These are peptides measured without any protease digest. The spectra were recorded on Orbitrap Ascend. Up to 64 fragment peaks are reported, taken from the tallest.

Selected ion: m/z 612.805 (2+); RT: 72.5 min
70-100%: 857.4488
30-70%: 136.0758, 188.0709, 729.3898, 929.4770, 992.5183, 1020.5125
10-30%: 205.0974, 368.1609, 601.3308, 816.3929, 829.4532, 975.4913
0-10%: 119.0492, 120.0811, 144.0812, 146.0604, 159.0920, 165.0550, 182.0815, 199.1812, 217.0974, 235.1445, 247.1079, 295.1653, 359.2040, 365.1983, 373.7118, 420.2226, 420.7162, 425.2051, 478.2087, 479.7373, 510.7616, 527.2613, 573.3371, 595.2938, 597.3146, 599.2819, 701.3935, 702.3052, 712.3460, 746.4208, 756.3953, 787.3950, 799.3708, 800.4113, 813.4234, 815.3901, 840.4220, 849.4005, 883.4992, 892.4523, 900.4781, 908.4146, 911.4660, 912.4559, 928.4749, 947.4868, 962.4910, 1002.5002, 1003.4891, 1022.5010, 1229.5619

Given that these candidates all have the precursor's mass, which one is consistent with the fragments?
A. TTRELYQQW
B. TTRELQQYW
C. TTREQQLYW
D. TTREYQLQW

The answer is B, TTRELQQYW.

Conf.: 99%
Labelled peaks: 136.0758 -> immonium Y, 159.0920 -> immonium W, 205.0974 -> y1, 359.2040 -> b3, 365.1983 -> b6²⁺, 368.1609 -> y2, 420.2226 -> b7-H2O²⁺, 420.7162 -> b7-NH3²⁺, 478.2087 -> y3-H2O, 510.7616 -> b8²⁺, 573.3371 -> a5, 601.3308 -> b5, 701.3935 -> a6, 729.3898 -> b6, 829.4532 -> a7, 840.4220 -> b7-NH3, 857.4488 -> b7, 992.5183 -> a8, 1002.5002 -> b8-H2O, 1003.4891 -> b8-NH3, 1020.5125 -> b8, 1022.5010 -> y7